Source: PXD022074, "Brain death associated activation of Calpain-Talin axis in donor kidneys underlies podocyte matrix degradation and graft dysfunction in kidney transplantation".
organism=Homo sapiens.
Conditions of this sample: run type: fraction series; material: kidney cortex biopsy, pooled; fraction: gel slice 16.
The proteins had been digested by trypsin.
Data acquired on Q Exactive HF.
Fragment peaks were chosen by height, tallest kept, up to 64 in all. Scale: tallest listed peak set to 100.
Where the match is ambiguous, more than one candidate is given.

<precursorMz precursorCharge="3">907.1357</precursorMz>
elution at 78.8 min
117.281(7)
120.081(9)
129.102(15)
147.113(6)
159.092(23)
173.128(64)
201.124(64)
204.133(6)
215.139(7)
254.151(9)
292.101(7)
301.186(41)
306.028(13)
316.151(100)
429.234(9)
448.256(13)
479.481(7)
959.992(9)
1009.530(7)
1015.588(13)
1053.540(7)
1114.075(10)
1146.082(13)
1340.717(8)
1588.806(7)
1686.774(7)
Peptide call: SIDIWSVGC[Carbamidomethyl]ILAEM[Oxidation]LSNRPIFPGK (0.90)
Modifications: carbamidomethylation on C9 and oxidation on M14; Chemical formula: C122H195N31O35S2; Error: -0.8 ppm; Explained intensity: 79%; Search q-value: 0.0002
Fragment ions: imm. F (120.081), y1-H2O (129.102), y1 (147.113), imm. W (159.092), a2 (173.128), b2 (201.124), y2 (204.133), y3 (301.186), b3 (316.151), b4 (429.234), y4 (448.256), y17^2+ (959.992), y18^2+ (1009.530), y20^2+ (1146.082)